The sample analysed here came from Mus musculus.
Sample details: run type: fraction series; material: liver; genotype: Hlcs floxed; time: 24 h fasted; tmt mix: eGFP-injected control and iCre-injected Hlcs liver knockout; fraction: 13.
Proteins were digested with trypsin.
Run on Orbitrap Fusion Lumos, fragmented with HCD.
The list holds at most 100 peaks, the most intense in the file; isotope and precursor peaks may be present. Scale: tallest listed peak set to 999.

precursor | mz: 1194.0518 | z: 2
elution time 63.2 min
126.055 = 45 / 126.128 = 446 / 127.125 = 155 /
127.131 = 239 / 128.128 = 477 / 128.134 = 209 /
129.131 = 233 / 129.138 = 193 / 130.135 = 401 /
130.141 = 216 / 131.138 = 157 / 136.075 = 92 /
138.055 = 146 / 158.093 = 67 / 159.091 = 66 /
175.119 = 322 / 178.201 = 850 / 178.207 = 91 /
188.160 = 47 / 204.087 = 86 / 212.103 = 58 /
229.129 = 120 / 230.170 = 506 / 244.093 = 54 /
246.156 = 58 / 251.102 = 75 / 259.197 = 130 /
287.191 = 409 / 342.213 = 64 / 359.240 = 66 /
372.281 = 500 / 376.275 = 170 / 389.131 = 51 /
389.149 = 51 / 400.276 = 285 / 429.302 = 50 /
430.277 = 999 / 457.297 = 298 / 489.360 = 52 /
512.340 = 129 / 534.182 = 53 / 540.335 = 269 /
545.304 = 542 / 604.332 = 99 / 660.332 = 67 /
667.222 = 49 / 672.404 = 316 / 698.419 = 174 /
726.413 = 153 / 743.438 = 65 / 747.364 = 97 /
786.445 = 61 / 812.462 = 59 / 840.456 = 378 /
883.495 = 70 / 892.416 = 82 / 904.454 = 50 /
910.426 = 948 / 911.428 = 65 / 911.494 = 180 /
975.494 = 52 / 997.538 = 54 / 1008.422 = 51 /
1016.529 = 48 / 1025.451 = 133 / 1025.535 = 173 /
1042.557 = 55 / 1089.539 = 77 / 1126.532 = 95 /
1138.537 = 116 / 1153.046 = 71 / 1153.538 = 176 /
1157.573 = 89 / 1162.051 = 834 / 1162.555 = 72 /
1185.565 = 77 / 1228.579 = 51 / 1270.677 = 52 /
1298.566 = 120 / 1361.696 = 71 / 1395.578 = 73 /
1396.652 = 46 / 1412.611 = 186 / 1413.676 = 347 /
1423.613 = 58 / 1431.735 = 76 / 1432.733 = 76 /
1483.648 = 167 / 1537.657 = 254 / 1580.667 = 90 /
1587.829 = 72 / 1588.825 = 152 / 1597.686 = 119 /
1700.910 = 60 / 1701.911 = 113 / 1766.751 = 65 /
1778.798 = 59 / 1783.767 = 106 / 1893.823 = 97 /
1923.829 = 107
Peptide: (+229.16)-GIGM(+15.99)WNANC(+57.02)LDYSDDALAR - 0.99
Elemental formula: C98[13C]4H156N27[15N]O34S2; Error: +0.2 ppm; Cleavages seen: 18 of 18; Species: Mus musculus; Precursor neutral mass: 2386.089 Da; Order not shown by the fragments: none
Fragment ions: 175.119: y1, 246.156: y2, 359.240: y3, 430.277: y4, 545.304: y5, 660.332: y6, 747.364: y7, 910.426: y8, 1025.451: y9, 1138.537: y10, 1298.566: y11, 1412.611: y12, 1483.648: y13, 1597.686: y14, 1783.767: y15, 287.191: b1, 400.276: b2, 457.297: b3, 604.332: b4, 904.454: b6, 975.494: b7, 1089.539: b8, 158.093: y1-NH3, 229.129: y2-NH3, 342.213: y3-NH3, 892.416: y8-H2O, 1008.422: y9-NH3, 1395.578: y12-NH3, 1580.667: y14-NH3, 1766.751: y15-NH3, 1923.829: y17-CH4SO, 540.335: b4-CH4SO, 726.413: b5-CH4SO, 840.456: b6-CH4SO, 911.494: b7-CH4SO, 1025.535: b8-CH4SO, 1185.565: b9-CH4SO, 1413.676: b11-CH4SO, 1778.798: b14-CH4SO, 1893.823: b15-CH4SO, 259.197: a1, 372.281: a2, 429.302: a3, 1162.051: p-CH4SO²⁺, 251.102: YS internal, 389.131: SDDA internal, 389.149: C(+57.02)LD internal, 136.075: imm(Y), 159.091: imm(W), 230.170: intact tag, 126.128: reporter, 127.125: reporter, 127.131: reporter, 128.128: reporter, 128.134: reporter, 129.131: reporter, 129.138: reporter, 130.135: reporter, 130.141: reporter, 131.138: reporter, 911.428: y8 isotope, 1162.555: p-CH4SO²⁺ isotope